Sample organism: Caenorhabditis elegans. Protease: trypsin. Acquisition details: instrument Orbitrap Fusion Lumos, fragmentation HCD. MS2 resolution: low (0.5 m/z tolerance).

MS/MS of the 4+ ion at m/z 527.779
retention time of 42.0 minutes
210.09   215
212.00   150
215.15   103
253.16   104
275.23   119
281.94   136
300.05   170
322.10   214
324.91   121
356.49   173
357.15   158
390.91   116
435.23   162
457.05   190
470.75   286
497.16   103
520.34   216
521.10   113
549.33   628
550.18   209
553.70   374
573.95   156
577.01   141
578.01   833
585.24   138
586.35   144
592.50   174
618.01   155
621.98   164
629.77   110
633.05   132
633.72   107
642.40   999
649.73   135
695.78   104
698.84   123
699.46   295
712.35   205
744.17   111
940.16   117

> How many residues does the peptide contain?
Residues: 17.

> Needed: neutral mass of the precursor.
The expression (m/z − 1.00728) × 4 evaluates to 2107.087 Da.

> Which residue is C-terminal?
R = arginine.

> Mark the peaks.
642.40 b11^2; 578.01 b10^2; 549.33 y4; 470.75 b8^2; 520.34 b9^2; 322.10 y2; 550.18 y4 M+1; 712.35 y5; 592.50 y14^3; 435.23 y3; 585.24 y9^2; 698.84 b12^2; 275.23 y4^2

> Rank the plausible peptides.
1) VSFRHEALVDELYNLFR | near certain